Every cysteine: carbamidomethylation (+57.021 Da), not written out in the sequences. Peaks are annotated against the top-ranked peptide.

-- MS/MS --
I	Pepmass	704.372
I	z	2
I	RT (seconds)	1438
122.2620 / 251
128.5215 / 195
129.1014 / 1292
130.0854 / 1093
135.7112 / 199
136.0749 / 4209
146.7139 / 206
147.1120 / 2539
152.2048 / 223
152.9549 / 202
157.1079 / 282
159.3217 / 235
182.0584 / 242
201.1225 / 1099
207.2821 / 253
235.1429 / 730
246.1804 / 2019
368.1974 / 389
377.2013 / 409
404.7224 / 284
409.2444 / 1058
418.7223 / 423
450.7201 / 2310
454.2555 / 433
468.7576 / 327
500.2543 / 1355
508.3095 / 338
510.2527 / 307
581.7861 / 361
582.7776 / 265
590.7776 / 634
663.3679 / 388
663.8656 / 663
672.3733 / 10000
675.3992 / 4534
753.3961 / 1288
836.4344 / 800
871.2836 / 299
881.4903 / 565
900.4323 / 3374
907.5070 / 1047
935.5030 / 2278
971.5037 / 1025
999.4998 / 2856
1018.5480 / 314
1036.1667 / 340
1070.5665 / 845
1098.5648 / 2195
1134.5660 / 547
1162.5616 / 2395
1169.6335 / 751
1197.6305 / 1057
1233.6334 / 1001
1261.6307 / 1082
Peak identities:
* 147.1120 = y1
* 246.1804 = y2
* 409.2444 = y3
* 508.3095 = y4
* 753.3961 = b8
* 377.2013 = b8 2+
* 900.4323 = b9
* 450.7201 = b9 2+
* 999.4998 = b10
* 500.2543 = b10 2+
* 1162.5616 = b11
* 581.7861 = b11 2+
* 1261.6307 = b12
* 129.1014 = y1-H2O
* 130.0854 = y1-NH3
* 1233.6334 = y12-H2O
* 368.1974 = b8-H2O 2+
* 836.4344 = b9-CH4SO
* 935.5030 = b10-CH4SO
* 1098.5648 = b11-CH4SO
* 1197.6305 = b12-CH4SO
* 971.5037 = a10
* 1134.5660 = a11
* 672.3733 = precursor-CH4SO 2+
* 136.0749 = immonium Y
Peptide candidates:
1. RPQVGASGM(ox)VYVK (confidence 0.90)
Explained intensity: 74%; Bond coverage: 5 of 12; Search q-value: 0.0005; Source protein: Aspartate--tRNA ligase (aspS, A5FKJ2); Protein positions: 341-353; Protein's organism: Flavobacterium johnsoniae; Observed mass: 1406.729 Da; Order taken from the database: R1-G8

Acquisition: Source species: Flavobacterium johnsoniae UW101. Sample details: strain: UW101; extract: SDS-PAGE gel bands, trypsin digest. The digestion used trypsin. Instrument used: Orbitrap Fusion Lumos.